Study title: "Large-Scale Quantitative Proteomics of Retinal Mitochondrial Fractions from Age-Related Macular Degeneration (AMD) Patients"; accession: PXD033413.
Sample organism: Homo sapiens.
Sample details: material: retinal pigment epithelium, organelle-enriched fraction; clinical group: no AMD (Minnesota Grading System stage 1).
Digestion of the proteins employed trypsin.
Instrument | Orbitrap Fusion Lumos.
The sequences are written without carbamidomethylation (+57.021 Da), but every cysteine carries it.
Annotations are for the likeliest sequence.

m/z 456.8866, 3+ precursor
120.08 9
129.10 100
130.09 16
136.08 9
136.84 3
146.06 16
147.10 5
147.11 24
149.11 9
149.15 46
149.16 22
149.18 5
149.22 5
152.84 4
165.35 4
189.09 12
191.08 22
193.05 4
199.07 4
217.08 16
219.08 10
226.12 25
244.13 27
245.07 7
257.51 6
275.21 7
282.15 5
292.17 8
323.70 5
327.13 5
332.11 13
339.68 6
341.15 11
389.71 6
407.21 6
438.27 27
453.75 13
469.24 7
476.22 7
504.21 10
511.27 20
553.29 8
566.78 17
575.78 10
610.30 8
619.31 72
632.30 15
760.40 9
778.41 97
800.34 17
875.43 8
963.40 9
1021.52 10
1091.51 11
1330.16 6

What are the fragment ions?
y1 = 147.11; y2 = 275.21; y3 = 438.27; y4 = 553.29; y6 = 778.41; y6²⁺ = 389.71; y7²⁺ = 453.75; y8 = 1021.52; y8²⁺ = 511.27; y10²⁺ = 619.31; b2 = 219.08; y1-H2O = 129.10; y1-NH3 = 130.09; y6-H2O = 760.40; y9-H2O²⁺ = 566.78; y10-H2O²⁺ = 610.30; a2 = 191.08; int SE-CO = 189.09; int SE-H2O = 199.07; int SE = 217.08; int PQ = 226.12; int DK = 244.13; int ED = 245.07; int YK = 292.17; int SED = 332.11; int PQD = 341.15; int DKPQ = 469.24; int PQDY = 504.21; int PQDYK = 632.30; immonium Y = 136.08

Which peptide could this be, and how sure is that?
MSEDKPQDYKK - almost certain

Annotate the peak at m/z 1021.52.
m/z 1021.52, ion y8, the last 8 residues (DKPQDYKK), charge 1+.

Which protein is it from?
Catenin beta-1 (CTNNB1, P35222), residues 662 to 672.